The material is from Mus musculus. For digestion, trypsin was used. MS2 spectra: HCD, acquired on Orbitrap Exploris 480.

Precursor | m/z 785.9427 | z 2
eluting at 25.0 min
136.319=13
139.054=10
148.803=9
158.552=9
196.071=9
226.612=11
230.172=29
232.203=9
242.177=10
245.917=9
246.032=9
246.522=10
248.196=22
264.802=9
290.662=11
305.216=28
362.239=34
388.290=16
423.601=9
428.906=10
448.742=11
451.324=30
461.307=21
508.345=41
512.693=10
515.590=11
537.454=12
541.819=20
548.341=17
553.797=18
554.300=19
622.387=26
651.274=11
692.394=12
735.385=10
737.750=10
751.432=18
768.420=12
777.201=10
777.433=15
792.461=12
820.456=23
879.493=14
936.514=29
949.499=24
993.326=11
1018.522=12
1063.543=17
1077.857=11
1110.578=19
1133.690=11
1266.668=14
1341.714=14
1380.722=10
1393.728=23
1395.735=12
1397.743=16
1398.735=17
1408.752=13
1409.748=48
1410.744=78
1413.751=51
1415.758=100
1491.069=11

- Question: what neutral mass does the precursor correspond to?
  Subtract 1.00728 from the m/z and multiply the result by 2: 1569.871 Da.

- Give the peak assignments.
  whole tag 305.216
b1+ 362.239
y1+ 451.324
b2+ 461.307
y2+ 508.345
b3+ 548.341
y3+ 622.387
b5+ 692.394
y4+ 751.432
prec-NH3++ 777.433
a6+ 792.461
b6+ 820.456
y5+ 879.493
y6+ 936.514
b7+ 949.499
b8+ 1063.543
y8+ 1110.578

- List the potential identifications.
  [+304.2071]-GVSSGQENGK[+304.2071]
Confidence: 99%
Alternatives: nothing close

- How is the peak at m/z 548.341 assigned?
  That's b3+ at m/z 548.341, in other words the first 3 residues (GVS), charge 1+.

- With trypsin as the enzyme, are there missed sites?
  It has none.